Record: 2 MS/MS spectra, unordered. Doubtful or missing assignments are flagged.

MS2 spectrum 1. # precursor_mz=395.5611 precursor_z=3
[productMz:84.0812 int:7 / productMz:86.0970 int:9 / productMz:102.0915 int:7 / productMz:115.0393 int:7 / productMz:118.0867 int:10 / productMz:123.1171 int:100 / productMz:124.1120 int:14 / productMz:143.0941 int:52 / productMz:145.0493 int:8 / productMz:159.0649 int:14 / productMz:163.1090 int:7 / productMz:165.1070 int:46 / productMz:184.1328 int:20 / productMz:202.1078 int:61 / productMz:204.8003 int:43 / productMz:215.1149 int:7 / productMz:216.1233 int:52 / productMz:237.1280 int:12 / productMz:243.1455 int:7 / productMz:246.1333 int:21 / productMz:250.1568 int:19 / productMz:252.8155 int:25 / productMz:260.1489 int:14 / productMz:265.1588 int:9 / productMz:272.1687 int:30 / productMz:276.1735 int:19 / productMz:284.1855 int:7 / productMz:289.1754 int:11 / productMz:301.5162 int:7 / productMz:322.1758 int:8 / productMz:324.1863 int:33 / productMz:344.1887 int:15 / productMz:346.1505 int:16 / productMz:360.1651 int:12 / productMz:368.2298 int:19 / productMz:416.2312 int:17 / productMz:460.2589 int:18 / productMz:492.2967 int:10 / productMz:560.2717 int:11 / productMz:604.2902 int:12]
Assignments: y(4)^2 at 216.1233; b(8)-H2O^2 at 368.2298; K-NH3 immonium at 84.0812; L/I immonium at 86.0970
Best match: GSGKPRGINAAR via the M+1 peak
Confidence: uncertain

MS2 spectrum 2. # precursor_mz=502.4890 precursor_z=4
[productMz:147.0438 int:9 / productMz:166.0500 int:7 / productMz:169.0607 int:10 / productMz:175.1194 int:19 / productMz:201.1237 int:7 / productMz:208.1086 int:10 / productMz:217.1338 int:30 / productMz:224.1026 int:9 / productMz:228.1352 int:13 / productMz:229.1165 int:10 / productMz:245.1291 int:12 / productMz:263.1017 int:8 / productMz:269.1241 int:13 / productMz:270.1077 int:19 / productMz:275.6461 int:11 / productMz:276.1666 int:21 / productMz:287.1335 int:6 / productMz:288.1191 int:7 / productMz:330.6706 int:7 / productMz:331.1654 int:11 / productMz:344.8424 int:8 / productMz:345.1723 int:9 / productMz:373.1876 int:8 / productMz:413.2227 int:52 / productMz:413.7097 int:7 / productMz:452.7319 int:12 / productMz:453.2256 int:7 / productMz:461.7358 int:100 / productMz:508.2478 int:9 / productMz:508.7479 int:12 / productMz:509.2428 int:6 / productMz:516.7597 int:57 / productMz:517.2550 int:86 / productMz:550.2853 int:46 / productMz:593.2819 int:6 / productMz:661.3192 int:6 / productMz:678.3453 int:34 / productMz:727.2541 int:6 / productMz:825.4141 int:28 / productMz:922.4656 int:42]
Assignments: y(6) at 661.3192; y(18)^2 at 922.4656; y(18)^4 at 461.7358; b(8)^2 at 453.2256; b(10)^2 at 517.2550; y(2)-H2O at 229.1165; b(10)-H2O^2 at 508.2478; b(10)-NH3^2 at 508.7479; internal SAE-H2O at 270.1077; internal SAE at 288.1191; b(10)-NH3^2 M+1 at 509.2428
Best match: YKTSAEQPAGSPEAETLEV
Confidence: uncertain

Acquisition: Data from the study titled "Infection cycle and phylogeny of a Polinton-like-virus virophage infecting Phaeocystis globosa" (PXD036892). Viral lysates: SDS lysis, SDS-PAGE and in-gel trypsin digestion, 60 min gradient. Cells: SDS lysis, bead beating and sonication, S-Trap in-solution trypsin digestion, 120 min gradient. Nano-LC-MS/MS on Q Exactive Plus or HF, positive mode, data-dependent HCD. Sample conditions: method: Q Exactive HF. Enzyme used for proteolysis: trypsin. Precursors were fragmented using HCD.